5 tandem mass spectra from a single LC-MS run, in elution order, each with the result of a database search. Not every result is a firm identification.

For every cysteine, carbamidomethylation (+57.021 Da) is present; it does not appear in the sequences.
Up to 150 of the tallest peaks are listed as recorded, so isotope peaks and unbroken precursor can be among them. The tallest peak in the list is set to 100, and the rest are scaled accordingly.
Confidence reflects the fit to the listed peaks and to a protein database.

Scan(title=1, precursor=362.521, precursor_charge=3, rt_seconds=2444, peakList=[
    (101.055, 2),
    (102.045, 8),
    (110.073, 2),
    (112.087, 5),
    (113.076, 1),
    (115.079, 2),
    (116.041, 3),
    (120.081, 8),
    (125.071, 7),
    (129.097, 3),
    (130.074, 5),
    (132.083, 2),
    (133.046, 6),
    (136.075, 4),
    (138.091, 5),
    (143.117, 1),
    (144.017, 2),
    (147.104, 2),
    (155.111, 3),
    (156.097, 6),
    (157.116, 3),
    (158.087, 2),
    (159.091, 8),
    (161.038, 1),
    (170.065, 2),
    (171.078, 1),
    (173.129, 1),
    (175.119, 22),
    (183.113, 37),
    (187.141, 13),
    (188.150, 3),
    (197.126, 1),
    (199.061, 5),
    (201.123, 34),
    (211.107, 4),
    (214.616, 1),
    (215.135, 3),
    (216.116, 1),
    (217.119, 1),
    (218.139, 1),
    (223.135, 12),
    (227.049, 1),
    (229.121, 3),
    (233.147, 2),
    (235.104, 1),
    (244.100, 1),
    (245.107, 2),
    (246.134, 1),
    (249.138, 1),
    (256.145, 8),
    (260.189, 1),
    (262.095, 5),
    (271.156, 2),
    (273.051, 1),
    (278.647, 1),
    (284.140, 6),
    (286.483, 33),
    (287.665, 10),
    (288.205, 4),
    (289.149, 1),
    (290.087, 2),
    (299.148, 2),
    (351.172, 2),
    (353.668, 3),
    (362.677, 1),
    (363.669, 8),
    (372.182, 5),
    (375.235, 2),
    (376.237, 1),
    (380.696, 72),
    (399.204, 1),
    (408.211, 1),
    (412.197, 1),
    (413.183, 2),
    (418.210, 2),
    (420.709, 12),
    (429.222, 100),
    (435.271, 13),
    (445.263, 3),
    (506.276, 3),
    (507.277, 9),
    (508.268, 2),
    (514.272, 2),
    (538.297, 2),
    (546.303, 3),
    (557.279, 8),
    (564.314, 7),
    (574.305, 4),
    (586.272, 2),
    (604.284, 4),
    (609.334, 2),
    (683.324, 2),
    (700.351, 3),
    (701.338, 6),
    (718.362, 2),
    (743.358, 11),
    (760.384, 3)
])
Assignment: EVPWENRR
Assignment confidence: 0.98
Alternatives: none found
Modified residues: none | Formula: C47H72N16O14 | Cleavage: one end was not made by the enzyme
Fragment ions:
- y6²⁺, 429.22
- y5²⁺, 380.70
- a2, 201.12
- y6³⁺, 286.48
- y1, 175.12
- y6-NH3²⁺, 420.71
- y3²⁺, 223.14
- y5-NH3, 743.36
- y4-NH3, 557.28
- internal PW-CO, 256.15
- imm. W, 159.09
- internal PW, 284.14
- imm. R-NH3, 112.09
- y5-NH3²⁺, 372.18
- b2-H2O, 211.11
- y4, 574.31
- y5, 760.38
- y3, 445.26
- b2, 229.12
- internal PWENR, 683.32
- internal PWE, 413.18
- internal WENR, 586.27
- y4-H2O²⁺, 278.65
- internal VP, 197.13

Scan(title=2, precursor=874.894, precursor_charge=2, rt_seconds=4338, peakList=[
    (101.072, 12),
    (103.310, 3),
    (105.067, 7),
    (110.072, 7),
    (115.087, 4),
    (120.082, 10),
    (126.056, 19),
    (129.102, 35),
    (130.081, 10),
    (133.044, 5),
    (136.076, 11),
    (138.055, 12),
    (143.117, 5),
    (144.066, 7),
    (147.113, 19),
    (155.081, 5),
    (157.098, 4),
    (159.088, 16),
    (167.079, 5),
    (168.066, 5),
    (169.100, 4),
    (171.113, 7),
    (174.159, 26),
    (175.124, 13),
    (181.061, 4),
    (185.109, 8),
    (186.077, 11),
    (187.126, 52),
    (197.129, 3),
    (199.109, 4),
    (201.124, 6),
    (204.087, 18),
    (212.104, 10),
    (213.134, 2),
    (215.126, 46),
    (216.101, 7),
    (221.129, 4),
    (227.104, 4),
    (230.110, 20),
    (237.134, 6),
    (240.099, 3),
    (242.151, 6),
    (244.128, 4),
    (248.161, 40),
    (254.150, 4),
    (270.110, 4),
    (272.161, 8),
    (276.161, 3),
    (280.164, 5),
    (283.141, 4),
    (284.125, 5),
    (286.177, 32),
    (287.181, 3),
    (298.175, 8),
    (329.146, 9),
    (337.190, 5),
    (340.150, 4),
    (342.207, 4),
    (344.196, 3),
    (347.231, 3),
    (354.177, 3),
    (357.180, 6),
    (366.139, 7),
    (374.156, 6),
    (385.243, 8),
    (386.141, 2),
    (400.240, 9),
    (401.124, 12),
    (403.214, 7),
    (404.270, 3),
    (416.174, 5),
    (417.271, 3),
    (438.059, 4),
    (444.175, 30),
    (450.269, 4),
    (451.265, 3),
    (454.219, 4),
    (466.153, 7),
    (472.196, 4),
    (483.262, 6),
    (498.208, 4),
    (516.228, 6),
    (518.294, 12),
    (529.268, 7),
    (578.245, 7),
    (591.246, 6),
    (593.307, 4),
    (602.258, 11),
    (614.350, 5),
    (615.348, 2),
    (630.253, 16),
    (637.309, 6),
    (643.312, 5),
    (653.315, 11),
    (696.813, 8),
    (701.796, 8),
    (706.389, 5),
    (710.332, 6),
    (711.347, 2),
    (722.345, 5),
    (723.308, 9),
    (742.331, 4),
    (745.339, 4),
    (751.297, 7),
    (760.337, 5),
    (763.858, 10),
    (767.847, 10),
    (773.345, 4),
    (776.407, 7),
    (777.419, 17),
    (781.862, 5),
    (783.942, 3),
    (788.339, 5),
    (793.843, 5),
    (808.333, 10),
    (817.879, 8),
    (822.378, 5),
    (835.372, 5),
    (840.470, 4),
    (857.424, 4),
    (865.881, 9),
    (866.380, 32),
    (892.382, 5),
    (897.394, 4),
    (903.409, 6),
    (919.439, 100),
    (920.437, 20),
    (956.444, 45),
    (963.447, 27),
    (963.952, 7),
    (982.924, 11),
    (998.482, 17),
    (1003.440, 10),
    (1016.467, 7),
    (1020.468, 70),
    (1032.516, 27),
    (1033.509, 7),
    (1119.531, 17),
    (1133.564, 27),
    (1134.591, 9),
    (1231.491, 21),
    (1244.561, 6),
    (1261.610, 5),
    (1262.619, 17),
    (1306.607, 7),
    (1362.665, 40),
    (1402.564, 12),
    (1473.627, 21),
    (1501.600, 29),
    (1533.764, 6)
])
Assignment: DVNDWVGPPNDNGVTK + a sodium ion in place of a proton (+21.982 Da) (site open)
Assignment confidence: 0.90
Alternatives: none found
Fragment ions:
- y10, 1020.47
- y2, 248.16
- y1-H2O, 129.10
- prec-NH3²⁺, 866.38
- b4, 444.18
- y9, 963.45
- b11, 1231.49
- y1, 147.11
- y11, 1119.53
- b5, 630.25
- y5, 518.29
- b13, 1402.56
- a5, 602.26
- y12²⁺, 653.32
- y10-NH3, 1003.44
- y14²⁺, 767.85
- b3, 329.15
- prec-H2O²⁺, 865.88
- internal VGP, 254.15
- y3, 347.23

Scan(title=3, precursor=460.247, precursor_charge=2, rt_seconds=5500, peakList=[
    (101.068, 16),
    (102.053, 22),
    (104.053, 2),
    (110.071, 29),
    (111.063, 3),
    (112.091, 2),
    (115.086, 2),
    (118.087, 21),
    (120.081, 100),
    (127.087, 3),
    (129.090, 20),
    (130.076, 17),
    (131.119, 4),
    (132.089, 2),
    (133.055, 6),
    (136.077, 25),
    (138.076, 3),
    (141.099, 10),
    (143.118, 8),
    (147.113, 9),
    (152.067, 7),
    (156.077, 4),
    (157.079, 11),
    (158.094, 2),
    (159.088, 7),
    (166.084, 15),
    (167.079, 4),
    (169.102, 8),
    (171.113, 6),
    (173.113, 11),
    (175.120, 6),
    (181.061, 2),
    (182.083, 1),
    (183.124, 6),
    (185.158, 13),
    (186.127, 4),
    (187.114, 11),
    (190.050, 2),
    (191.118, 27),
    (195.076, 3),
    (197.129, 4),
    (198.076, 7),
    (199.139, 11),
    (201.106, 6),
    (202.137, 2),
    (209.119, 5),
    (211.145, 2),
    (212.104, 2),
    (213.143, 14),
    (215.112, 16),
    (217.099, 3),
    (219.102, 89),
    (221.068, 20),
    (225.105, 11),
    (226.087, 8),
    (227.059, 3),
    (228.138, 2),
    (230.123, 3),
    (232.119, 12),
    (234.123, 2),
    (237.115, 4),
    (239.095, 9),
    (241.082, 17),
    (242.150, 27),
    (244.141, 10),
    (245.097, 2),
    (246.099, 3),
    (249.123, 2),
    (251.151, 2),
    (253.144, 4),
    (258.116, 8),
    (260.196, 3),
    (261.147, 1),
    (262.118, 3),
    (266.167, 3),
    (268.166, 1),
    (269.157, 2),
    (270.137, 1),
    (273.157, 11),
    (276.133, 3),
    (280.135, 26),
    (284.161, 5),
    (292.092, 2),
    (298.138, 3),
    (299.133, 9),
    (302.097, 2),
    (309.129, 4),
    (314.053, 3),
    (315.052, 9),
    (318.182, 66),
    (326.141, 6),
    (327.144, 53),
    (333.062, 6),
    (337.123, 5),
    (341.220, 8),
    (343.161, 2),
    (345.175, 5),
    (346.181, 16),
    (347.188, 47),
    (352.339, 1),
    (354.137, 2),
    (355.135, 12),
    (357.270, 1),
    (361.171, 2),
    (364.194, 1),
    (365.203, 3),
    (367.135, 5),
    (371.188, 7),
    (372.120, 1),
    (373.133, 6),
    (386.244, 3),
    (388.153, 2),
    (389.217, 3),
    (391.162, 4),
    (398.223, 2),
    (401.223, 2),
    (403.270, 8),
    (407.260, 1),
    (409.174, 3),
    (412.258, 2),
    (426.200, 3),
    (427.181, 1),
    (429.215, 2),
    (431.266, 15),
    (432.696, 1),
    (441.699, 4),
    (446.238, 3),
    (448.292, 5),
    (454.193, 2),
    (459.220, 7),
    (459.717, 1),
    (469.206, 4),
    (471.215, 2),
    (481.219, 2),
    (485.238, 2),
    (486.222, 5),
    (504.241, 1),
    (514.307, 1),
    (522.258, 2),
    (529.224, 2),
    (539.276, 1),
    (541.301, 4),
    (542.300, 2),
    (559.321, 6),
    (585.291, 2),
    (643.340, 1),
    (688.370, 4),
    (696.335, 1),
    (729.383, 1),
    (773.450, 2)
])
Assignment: FAVLQENV
Assignment confidence: 0.50
Alternatives: none found
Fragment ions:
- imm. F, 120.08
- b3, 318.18
- a2, 191.12
- y1, 118.09
- b4, 431.27
- internal VLQ, 341.22
- a4, 403.27
- b5, 559.32
- b2-H2O, 201.11
- b6, 688.37
- y3-H2O, 343.16
- y4-H2O, 471.22
- y5-NH3, 585.29
- internal AVLQ, 412.26
- internal LQEN, 485.24
- y3, 361.17

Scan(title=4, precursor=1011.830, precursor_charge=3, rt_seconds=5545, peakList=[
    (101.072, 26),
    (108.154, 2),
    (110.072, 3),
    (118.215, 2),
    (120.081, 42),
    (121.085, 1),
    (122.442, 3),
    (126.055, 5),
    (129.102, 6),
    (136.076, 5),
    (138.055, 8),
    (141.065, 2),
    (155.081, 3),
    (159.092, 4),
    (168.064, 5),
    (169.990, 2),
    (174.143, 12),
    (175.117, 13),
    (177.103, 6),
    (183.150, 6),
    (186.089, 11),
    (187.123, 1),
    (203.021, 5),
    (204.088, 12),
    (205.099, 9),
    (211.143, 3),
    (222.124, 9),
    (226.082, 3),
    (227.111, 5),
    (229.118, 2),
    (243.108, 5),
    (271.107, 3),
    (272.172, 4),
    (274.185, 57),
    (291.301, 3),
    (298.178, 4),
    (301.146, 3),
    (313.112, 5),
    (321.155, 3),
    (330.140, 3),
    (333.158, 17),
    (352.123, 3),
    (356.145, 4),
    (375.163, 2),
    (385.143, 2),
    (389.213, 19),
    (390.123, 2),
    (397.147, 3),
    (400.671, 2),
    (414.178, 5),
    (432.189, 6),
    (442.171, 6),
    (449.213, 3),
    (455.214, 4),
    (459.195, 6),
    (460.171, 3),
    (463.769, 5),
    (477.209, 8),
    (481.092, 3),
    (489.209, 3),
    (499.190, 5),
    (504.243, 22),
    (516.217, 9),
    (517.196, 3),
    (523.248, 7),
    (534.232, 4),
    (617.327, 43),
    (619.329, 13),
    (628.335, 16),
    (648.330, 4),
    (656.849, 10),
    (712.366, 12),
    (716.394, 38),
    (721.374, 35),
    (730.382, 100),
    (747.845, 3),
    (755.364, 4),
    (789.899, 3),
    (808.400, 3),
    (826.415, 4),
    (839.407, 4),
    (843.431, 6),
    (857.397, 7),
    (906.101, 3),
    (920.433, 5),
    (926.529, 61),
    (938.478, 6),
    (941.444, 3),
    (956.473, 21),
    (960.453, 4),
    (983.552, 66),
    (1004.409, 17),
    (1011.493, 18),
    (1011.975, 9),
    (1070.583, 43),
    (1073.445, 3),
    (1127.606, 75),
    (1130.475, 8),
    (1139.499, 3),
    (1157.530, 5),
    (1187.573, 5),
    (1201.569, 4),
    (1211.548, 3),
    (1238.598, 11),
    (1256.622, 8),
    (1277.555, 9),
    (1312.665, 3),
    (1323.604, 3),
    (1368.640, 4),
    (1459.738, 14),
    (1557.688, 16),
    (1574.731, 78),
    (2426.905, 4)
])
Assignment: QLGCGWAM(ox)SAPGNARFGQGSGPIVLDDVR as its M+1 isotope
Assignment confidence: 0.85
Alternatives: none found
Modified residues: oxidation on M8 | Formula: C129H202N40O41S2
Fragment ions:
- y14²⁺, 730.38
- y11, 1127.61
- y9, 983.55
- y8, 926.53
- y2, 274.19
- y10, 1070.58
- y5, 617.33
- imm. F, 120.08
- y6, 716.39
- y14-H2O²⁺, 721.37
- a1, 101.07
- y4, 504.24
- y3, 389.21
- prec³⁺, 1011.49
- internal FGQ, 333.16
- y12²⁺, 628.34
- y14, 1459.74
- y1, 175.12
- y12-H2O²⁺, 619.33
- internal NA, 186.09
- y13²⁺, 656.85
- internal FG, 205.10
- b5, 516.22
- internal FG-CO, 177.10
- b4-NH3, 442.17
- b4, 459.20
- internal PI-CO, 183.15
- b5-NH3, 499.19
- y8²⁺, 463.77
- internal GNA, 243.11
- y13-NH3²⁺, 648.33
- imm. W, 159.09
- internal PG, 155.08
- y13, 1312.67
- internal GQGS, 330.14
- internal PI, 211.14
- internal LD, 229.12
- imm. F isotope, 121.09

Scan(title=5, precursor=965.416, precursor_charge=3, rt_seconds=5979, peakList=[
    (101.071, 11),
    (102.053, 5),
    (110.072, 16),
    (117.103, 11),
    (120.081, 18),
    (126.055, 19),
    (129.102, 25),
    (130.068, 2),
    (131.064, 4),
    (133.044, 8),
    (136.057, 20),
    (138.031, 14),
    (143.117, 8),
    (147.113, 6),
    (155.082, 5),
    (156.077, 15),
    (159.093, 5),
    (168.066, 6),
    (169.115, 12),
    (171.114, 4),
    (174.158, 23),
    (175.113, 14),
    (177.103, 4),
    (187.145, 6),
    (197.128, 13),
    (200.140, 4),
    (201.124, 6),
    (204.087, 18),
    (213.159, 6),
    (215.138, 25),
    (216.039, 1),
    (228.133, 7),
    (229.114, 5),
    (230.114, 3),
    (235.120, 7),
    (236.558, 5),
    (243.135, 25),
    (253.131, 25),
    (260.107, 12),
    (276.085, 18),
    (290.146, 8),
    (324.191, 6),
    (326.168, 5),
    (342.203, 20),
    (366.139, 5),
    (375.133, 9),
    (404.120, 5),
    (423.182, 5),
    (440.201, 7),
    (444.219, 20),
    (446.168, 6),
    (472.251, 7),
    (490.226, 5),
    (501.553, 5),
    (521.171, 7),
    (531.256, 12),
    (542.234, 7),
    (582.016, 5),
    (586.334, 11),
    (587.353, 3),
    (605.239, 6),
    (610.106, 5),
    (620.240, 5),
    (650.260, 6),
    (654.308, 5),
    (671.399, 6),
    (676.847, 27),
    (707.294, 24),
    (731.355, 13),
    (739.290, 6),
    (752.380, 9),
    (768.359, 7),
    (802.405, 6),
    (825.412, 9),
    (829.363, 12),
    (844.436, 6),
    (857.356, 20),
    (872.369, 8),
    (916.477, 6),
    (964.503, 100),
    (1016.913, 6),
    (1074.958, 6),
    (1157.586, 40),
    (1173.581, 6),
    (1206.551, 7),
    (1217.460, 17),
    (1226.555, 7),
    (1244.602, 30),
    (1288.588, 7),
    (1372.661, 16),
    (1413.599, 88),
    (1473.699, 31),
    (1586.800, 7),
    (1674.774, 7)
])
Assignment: VCDAGFVLSGDTCVPVGQCGCLHDDR
Assignment confidence: 0.90
Alternatives: none found
Modified residues: only the fixed ones | Formula: C117H184N36O42S4 | Cleavage: one end was not made by the enzyme
Fragment ions:
- y12, 1413.60
- y12²⁺, 707.29
- imm. F, 120.08
- imm. H, 110.07
- b2, 260.11
- imm. Q, 101.07
- b3, 375.13
- y2, 290.15
- y7, 872.37
- imm. C(cam), 133.04
- y4, 542.23
- y18²⁺, 1016.91
- b4, 446.17
- b6, 650.26
- internal CDAG, 404.12

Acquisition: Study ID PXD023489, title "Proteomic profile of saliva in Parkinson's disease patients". Source organism: Homo sapiens. The study asks whether the salivary proteome differs between Parkinson's disease patients and age- and sex-matched healthy controls, as a potential source of biomarkers. Saliva from 24 patients and 15 controls was analysed by label-free LC-MS/MS, and upstream regulators were predicted. Recorded for this sample: material: saliva. The digest was prepared with trypsin. The measurements were made on Q Exactive.